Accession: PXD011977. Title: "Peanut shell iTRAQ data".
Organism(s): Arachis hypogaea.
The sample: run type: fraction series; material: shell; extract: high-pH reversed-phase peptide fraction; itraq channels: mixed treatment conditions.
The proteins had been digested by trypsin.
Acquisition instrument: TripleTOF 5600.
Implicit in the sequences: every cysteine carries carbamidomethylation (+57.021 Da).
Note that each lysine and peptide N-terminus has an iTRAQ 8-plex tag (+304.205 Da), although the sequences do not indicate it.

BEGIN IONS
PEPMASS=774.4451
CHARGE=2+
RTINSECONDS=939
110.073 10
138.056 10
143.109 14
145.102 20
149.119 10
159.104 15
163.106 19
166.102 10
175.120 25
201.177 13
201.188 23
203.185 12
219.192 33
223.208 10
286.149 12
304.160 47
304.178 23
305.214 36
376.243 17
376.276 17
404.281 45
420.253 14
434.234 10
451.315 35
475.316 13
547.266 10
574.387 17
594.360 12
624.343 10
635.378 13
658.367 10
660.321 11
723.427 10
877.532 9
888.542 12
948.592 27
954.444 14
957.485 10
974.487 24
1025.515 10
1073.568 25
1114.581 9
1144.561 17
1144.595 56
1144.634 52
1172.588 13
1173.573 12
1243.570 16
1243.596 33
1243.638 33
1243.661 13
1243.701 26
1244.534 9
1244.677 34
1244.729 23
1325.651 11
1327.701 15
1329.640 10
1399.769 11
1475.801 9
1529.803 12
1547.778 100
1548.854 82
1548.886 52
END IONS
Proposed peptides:
- VAVNTVIQDER (prob. 99%)
Modifications: only the fixed ones
Molecular formula: C59[13C]7H114N19[15N]O22
Precursor error: +8.7 ppm
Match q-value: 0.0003
Measured neutral mass: 1546.876 Da
Residues the ladder does not order: N4-V6, I7-D9
Ion assignments: 175.120 [y1]; 304.160 [y2]; 660.321 [y5]; 974.487 [y8]; 1073.568 [y9]; 1144.595 [y10]; 404.281 [b1]; 475.316 [b2]; 574.387 [b3]; 888.542 [b6]; 1244.729 [b9]; 286.149 [y2-H2O]; 305.214 [whole tag]